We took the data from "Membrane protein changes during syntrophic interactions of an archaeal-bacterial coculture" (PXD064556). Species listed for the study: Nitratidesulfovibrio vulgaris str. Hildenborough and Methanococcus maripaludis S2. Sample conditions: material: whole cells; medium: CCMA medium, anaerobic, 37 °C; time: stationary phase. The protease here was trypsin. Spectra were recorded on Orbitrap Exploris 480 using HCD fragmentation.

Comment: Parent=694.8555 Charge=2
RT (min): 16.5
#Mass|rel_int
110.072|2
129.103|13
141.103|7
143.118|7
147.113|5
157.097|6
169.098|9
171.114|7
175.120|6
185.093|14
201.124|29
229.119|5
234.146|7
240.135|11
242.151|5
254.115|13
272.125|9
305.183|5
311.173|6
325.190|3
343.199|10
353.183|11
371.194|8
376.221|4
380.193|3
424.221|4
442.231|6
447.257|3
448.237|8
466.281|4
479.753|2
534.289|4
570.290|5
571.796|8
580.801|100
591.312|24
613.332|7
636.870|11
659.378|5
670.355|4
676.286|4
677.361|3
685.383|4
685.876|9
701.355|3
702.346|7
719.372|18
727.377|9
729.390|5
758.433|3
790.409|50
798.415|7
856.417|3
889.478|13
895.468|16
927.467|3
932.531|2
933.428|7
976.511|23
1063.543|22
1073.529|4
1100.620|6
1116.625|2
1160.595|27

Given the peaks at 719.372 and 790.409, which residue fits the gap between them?
Gap: 71.037 | Match: alanine (A) | Residue mass: 71.037

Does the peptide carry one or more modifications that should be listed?
No reportable modification.

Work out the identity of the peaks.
[(147.113, "y1 +K"), (234.146, "y2 +S"), (305.183, "y3 +A"), (376.221, "y4 +A"), (447.257, "y5 +A"), (534.289, "y6 +S"), (591.312, "y7 +G"), (719.372, "y8 +Q"), (790.409, "y9 +A"), (889.478, "y10 +V"), (976.511, "y11 +S"), (1063.543, "y12 +S"), (1160.595, "y13 +P"), (580.801, "y13^2"), (229.119, "b2 +DI"), (129.103, "y1-H2O"), (701.355, "y8-H2O"), (702.346, "y8-NH3"), (479.753, "y11-H2O^2"), (571.796, "y13-H2O^2"), (201.124, "a2"), (143.118, "int. VA-CO"), (157.097, "int. PS-CO"), (171.114, "int. VA"), (185.093, "int. PS"), (254.115, "int. PSS-H2O"), (272.125, "int. PSS"), (371.194, "int. PSSV"), (442.231, "int. PSSVA"), (570.290, "int. PSSVAQ")]

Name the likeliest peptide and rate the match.
DIPSSVAQGSAAASK
Chance of being right: 99%
Runners-up: none found

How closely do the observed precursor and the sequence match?
Compared with the calculated m/z (694.8544), the error amounts to +1.5 ppm.

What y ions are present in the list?
y1, y2, y3, y4, y5, y6, y7, y8, y9, y10, y11, y12 and y13.